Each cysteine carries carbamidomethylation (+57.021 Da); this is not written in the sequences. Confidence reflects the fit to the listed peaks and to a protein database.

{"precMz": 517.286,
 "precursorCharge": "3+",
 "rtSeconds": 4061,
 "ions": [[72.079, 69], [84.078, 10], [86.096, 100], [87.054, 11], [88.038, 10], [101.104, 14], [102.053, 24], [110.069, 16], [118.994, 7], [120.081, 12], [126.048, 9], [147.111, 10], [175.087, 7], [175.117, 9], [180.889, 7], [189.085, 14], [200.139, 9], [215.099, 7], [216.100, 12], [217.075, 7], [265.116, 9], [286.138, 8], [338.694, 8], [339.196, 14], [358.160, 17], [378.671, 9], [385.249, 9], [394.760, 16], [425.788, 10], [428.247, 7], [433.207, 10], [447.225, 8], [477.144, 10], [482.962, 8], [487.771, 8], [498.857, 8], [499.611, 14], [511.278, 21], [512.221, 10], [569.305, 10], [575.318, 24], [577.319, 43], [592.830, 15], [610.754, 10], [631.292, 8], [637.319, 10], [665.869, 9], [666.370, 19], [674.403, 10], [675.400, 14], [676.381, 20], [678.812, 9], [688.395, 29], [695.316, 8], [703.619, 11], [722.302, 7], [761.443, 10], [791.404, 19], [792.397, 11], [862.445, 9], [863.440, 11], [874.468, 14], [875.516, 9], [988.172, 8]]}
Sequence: KGELFLADVSTQ(+0.98)LK
Match confidence: good, 90%
Mods: deamidation on Q12 | Elemental formula: C70H116N16O23 | Explained intensity: 50% | Bond coverage: 7 of 13 | Protein: Mitochondrial outer membrane protein porin of 36 kDa (L484_021090, W9R9M3) | Location: 48-61 | Observed mass: 1548.836 Da | Order taken from the database: K1-L4, S10-L13
Fragment matches: {"72.079": "imm. V", "86.096": "imm. L/I", "88.038": "imm. D", "102.053": "imm. E", "120.081": "imm. F", "147.111": "y1", "189.085": "internal-ST", "215.099": "internal-DV", "286.138": "internal-ADV", "338.694": "y6++", "428.247": "b4", "511.278": "precursor-H2O+++", "575.318": "b5", "577.319": "y5", "637.319": "b12-NH3++", "676.381": "y6", "688.395": "b6", "791.404": "y7", "862.445": "y8", "874.468": "b8"}

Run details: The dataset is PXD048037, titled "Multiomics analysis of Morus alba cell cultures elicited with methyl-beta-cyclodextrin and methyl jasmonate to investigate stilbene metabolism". Organism(s): Morus alba. The sample: material: suspension culture cells; extract: total protein, phenol extraction, tryptic digest; time: 72 h. Protein cleavage by trypsin. The peptide ions were fragmented by CID; the mass spectrometer was 6550 iFunnel Q-TOF LC/MS.